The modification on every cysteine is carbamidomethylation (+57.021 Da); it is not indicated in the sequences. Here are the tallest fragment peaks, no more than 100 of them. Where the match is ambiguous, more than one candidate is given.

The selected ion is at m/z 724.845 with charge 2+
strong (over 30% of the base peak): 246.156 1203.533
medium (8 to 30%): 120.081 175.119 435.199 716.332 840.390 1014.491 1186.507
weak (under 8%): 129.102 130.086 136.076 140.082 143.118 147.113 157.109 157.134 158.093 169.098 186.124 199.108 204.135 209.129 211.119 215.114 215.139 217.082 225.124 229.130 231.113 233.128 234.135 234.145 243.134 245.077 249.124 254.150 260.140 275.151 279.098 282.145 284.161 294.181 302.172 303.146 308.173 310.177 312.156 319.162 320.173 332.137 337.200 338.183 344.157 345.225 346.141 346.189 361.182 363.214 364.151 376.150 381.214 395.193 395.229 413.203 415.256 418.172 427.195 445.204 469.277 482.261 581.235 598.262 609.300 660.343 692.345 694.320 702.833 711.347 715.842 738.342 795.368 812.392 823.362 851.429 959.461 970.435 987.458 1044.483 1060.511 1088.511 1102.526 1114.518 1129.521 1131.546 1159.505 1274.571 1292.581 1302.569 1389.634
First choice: RYDYLEFTDAR
Reliability: secure, 99%
Intensity explained: 73%
Backbone bonds with an ion: 10 of 10
Protein: Zinc finger ZZ-type and EF-hand domain-containing protein 1 (ZZEF1, O43149)
Species: Homo sapiens
Observed mass: 1447.675 Da
Ions assigned:
120.081	imm F
136.076	imm Y
157.109	y1-H2O
158.093	y1-NH3
175.119	y1
215.139	int(LE-CO)
217.082	int(TD)
225.124	int(LE-H2O)
229.130	y2-NH3
231.113	int(FT-H2O)
243.134	int(LE)
246.156	y2
249.124	int(FT)
279.098	int(YD)
303.146	b2-NH3
320.173	b2
344.157	y3-NH3
346.141	int(FTD-H2O)
361.182	y3
364.151	int(FTD)
418.172	b3-NH3
435.199	b3
445.204	y4-NH3
581.235	b4-NH3
598.262	b4
609.300	y5
694.320	b5-NH3
711.347	b5
715.842	precursor-H2O++
716.332	precursor-NH3++
738.342	y6
812.392	a6
823.362	b6-NH3
840.390	b6
851.429	y7
959.461	a7
970.435	b7-NH3
987.458	b7
1014.491	y8
1060.511	a8
1088.511	b8
1129.521	y9
1186.507	b9-NH3
1203.533	b9
1274.571	b10
1292.581	y10

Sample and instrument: Biological source: Homo sapiens. Experimental condition: clinical group: histologically normal; time: fetal; material: brain; extract: basic reversed-phase peptide fractionation; method: basic reversed-phase fractionation, LTQ Orbitrap Elite; fraction: 14. Digestion was done with trypsin. Method used for fragmentation: HCD.